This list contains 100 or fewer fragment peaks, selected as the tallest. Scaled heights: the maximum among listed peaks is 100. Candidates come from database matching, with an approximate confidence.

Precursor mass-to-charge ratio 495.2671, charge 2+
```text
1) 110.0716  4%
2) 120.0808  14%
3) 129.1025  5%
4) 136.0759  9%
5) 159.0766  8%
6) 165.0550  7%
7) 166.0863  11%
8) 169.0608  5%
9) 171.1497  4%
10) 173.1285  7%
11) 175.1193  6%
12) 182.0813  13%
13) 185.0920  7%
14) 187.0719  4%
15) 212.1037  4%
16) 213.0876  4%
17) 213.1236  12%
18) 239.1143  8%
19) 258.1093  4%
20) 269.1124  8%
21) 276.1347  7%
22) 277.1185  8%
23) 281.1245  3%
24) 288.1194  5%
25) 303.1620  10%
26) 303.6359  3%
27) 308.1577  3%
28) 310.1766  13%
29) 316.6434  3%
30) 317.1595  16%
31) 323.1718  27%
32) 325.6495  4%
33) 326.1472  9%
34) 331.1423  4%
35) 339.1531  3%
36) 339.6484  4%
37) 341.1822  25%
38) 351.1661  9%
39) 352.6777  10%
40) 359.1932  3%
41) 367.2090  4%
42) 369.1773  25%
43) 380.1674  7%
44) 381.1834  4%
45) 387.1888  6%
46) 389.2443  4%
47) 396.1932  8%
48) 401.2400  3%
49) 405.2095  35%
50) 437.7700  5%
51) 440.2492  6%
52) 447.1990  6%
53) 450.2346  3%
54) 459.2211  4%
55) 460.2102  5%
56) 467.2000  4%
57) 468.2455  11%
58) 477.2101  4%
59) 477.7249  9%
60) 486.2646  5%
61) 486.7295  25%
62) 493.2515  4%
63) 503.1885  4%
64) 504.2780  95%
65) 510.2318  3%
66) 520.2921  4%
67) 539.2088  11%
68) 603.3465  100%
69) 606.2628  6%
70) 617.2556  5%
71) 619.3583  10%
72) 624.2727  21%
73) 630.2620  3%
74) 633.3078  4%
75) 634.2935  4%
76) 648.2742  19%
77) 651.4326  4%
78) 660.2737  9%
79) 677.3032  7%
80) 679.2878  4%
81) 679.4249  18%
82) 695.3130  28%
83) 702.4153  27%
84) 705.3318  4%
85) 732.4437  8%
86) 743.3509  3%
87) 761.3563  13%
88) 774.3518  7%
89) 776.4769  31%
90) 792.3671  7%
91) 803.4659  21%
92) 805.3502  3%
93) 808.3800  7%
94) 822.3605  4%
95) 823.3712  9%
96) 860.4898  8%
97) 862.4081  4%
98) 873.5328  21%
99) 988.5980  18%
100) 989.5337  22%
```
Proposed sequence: EGTVVVTER
Probability: 99%
Mods: none
Error: +0.7 ppm
Explained intensity: 36%
Cleavages seen: 7 of 8
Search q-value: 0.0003
Organism: Homo sapiens
Order taken from the database: T7-E8
Fragment annotation:
  159.0766 a2
  169.0608 b2-18
  175.1193 y1
  187.0719 b2
  288.1194 b3
  359.1932 a4
  369.1773 b4-18
  387.1888 b4
  405.2095 y3
  468.2455 b5-18
  486.2646 y4-18
  504.2780 y4
  603.3465 y5
  702.4153 y6
  803.4659 y7
  860.4898 y8
  989.5337 precursor
Probable co-eluting peptide: QTIGNHASY, charge 2, m/z 495.74; its peaks: y1 182.0813, y2 269.1124, y4 477.2101, y6 648.2742, y7 761.3563, y8 862.4081

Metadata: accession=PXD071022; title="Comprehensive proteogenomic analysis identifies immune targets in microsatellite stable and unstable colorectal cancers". Sample species: Homo sapiens. The sample: material: primary tumor tissue (colon); clinical group: colorectal adenocarcinoma; extract: HLA class I peptides (W6/32 immunoprecipitation). Undigested sample; no protease applied. The experiment used Orbitrap Ascend as its mass spectrometer.